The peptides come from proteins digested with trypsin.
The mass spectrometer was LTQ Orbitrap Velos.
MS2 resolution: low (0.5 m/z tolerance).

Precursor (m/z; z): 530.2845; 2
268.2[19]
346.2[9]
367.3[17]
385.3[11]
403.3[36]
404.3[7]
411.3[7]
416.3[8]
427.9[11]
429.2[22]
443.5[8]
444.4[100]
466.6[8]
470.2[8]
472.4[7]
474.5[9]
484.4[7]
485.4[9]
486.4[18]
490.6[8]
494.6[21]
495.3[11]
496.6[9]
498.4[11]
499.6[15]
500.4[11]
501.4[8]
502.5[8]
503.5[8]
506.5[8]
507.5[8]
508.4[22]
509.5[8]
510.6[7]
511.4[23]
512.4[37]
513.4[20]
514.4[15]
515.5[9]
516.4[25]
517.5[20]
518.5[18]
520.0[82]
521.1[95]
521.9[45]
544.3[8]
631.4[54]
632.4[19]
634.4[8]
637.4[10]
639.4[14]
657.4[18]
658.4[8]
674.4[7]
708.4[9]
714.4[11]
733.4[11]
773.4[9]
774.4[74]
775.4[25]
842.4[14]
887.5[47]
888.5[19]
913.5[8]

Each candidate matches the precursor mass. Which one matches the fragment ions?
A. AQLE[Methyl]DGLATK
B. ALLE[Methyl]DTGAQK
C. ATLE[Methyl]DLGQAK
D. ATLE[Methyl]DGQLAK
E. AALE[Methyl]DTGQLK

Which one? C, ATLE[Methyl]DLGQAK.

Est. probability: 0.90
Fragment ions: 268.2 (b3-H2O+) | 346.2 (y3+) | 403.3 (y4+) | 404.3 (y4+ iso1) | 411.3 (b4-H2O+) | 429.2 (b4+) | 444.4 (y8++) | 516.4 (y5+) | 521.1 (p-H2O++) | 544.3 (b5+) | 631.4 (y6+) | 632.4 (y6+ iso1) | 639.4 (b6-H2O+) | 657.4 (b6+) | 658.4 (b6+ iso1) | 714.4 (b7+) | 774.4 (y7+) | 775.4 (y7+ iso1) | 842.4 (b8+) | 887.5 (y8+) | 888.5 (y8+ iso1) | 913.5 (b9+)